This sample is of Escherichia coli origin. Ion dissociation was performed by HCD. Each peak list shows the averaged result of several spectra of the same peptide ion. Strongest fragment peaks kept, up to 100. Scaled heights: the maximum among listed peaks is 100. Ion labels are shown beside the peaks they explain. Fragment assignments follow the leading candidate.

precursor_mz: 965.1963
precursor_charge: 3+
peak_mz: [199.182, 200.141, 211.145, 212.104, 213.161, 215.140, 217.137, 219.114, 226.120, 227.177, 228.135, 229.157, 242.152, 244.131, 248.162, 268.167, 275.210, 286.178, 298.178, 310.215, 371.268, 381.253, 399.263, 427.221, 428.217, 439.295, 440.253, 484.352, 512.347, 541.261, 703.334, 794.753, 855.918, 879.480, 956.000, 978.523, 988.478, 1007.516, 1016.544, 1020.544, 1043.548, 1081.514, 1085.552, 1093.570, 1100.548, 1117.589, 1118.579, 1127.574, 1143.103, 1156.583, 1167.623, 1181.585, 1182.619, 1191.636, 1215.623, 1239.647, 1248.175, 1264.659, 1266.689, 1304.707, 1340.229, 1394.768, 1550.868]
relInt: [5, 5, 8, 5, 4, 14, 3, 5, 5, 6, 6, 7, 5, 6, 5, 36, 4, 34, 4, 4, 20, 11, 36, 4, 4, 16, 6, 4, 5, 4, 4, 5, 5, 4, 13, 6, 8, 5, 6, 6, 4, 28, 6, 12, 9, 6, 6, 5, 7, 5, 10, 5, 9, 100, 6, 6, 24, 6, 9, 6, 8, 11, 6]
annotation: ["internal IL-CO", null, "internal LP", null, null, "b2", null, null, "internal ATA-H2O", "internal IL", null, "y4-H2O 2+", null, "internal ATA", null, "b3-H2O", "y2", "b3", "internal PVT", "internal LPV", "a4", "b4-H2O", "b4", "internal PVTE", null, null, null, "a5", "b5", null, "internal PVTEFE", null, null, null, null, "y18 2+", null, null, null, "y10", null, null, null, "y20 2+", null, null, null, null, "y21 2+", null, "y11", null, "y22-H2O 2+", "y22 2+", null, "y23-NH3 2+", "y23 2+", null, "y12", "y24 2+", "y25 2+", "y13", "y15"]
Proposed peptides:
1. ITAILPVTEFEEGVKVFMATANGTVKK, high, 99%
Mods: none | Calculated monoisotopic mass: 2892.5671 Da | Intensity explained: 69% | Bond coverage: 13 of 26 | Protein: DNA gyrase subunit A (gyrA, P0AES4)